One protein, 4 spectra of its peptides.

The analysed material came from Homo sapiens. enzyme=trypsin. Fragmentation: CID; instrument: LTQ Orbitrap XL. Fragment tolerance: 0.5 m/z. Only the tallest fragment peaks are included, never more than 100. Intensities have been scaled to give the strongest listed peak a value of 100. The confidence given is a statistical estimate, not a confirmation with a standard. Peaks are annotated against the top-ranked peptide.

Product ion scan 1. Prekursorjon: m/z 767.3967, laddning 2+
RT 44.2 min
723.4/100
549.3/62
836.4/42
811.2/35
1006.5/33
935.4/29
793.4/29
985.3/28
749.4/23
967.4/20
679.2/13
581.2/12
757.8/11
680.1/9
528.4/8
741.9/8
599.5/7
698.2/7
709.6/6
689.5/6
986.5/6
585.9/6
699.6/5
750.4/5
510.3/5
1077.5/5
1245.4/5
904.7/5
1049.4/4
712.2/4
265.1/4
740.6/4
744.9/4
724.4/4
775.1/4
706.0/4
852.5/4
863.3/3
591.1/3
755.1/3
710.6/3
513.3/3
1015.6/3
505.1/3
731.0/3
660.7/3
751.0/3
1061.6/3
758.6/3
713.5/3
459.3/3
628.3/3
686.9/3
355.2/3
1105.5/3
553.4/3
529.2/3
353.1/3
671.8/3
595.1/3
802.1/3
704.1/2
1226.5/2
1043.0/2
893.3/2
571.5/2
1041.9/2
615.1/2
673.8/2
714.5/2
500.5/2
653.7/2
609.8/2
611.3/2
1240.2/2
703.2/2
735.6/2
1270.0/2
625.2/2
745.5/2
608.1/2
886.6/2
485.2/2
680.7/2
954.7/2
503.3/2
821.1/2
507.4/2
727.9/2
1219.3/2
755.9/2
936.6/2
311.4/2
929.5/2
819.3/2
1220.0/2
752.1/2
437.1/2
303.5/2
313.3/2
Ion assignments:
y(4) 549.3
y(5) +C[+71.0371] 723.4
y(6) +L 836.4
y(7) +V 935.4
y(8) +A 1006.5
y(9) +V 1105.5
b(7) 528.4
b(10) +AVL 811.2
b(11) +C[+71.0371] 985.3
b(7)-18 510.3
b(8)-18 581.2
b(10)-18 793.4
b(11)-18 967.4
b(7)+i 529.2
y(5)+i 724.4
b(11)+i 986.5
First choice: GVAGGSVAVLC[+71.0371]PYNR
Probability correct: 90%

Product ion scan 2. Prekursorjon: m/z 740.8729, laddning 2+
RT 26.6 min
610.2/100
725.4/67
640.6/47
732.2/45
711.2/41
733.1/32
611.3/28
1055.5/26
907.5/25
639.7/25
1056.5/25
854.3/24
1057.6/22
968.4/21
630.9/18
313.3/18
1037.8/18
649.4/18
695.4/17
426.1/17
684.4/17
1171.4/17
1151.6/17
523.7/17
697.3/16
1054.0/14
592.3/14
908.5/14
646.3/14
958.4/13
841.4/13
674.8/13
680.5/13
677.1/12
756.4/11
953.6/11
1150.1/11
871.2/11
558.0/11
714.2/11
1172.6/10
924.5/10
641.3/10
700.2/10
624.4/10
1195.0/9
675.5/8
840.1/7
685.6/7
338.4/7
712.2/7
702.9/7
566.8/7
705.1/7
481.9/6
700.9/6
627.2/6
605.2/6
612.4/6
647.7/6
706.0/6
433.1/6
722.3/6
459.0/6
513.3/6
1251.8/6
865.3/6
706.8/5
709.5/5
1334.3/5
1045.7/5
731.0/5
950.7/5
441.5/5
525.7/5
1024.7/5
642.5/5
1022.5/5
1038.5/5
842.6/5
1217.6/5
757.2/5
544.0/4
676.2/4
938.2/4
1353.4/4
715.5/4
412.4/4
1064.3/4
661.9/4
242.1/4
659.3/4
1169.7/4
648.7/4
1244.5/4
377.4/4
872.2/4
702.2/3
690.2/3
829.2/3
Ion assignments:
y(5) 610.2
y(6) +D 725.4
y(8) +QD 968.4
y(9) +S 1055.5
y(12)(2+) +AQL 684.4
b(3) +IAQ 313.3
b(4) +L 426.1
b(5) +S 513.3
b(6) +Q 641.3
b(7) +D 756.4
b(8) +D 871.2
b(9) +S 958.4
b(11) +GR 1171.4
y(5)-18 592.3
y(10)-17 1151.6
b(6)-17 624.4
b(8)-17 854.3
prec-18(2+) 732.2
y(5)+i 611.3
b(7)+i 757.2
b(8)+i 872.2
First choice: IAQLSQDDSGRYK
Probability correct: 99%

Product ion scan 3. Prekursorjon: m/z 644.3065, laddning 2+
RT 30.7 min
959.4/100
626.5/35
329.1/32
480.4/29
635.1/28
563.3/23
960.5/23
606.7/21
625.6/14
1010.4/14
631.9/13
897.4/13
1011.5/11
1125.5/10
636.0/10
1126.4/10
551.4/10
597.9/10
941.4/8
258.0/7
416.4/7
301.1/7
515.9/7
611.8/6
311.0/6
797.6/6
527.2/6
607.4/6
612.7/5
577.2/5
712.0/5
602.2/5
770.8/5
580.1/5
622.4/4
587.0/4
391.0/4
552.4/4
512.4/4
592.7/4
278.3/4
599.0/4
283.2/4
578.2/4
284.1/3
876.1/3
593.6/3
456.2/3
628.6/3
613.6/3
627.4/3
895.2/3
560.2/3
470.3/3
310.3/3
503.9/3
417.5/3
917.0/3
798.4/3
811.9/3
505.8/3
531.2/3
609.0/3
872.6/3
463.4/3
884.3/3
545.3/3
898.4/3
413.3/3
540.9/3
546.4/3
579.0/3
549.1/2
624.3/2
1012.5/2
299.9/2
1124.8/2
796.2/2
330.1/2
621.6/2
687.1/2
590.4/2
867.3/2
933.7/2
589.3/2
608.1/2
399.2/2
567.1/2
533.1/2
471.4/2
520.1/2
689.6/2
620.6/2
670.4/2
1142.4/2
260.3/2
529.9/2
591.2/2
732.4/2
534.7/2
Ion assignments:
y(9) 959.4
y(9)(2+) 480.4
y(11)(2+) +AA 551.4
b(3) +ADA 258.0
b(4) +A 329.1
b(9) 897.4
b(10) +L 1010.4
b(11) +D 1125.5
b(11)(2+) 563.3
b(12)(2+) +S 606.7
y(9)-18 941.4
b(4)-18 311.0
b(12)-18(2+) 597.9
a(4) 301.1
prec-18(2+) 635.1
b(9)+i 898.4
y(9)+i 960.5
b(10)+i 1011.5
First choice: ADAAPDEKVLDSG
Probability correct: 99%

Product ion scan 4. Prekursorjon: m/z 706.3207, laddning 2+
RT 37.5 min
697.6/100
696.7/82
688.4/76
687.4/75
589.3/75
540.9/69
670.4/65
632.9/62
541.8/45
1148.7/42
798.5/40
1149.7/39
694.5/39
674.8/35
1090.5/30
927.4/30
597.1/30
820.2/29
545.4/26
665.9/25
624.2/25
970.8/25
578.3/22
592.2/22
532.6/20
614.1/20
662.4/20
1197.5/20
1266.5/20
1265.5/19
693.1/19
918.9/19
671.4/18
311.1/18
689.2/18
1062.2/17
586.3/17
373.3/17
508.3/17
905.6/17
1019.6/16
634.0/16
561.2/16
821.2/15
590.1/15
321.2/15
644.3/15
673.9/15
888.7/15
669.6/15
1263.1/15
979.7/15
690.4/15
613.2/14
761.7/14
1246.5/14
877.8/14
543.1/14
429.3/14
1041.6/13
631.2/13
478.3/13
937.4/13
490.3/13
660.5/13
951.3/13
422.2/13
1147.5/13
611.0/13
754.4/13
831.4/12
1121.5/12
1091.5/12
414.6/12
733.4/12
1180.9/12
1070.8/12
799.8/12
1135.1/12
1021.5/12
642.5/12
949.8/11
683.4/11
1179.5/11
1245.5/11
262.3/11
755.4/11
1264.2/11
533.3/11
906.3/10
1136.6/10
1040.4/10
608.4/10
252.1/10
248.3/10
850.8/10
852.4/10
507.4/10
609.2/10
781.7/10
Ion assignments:
y(2) +C[+71.0371]K 321.2
y(3) +W 507.4
y(4) +Y 670.4
y(5) +K 798.5
y(6) +E 927.4
y(7) +Y 1090.5
y(8)(2+) +S 589.3
y(9)(2+) +S 632.9
b(7) 905.6
b(9) +WC[+71.0371] 1265.5
prec-18(2+) 697.6
y(4)+i 671.4
First choice: FSSYEKYWC[+71.0371]K
Probability correct: 90%

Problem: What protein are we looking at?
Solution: Polymeric immunoglobulin receptor (PIGR, P01833).

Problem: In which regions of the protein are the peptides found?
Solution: IAQLSQDDSGRYK (97-109), GVAGGSVAVLCPYNR (361-375), FSSYEKYWCK (488-497), ADAAPDEKVLDSG (578-590).

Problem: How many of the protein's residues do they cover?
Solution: 51 out of 764 residues (7%).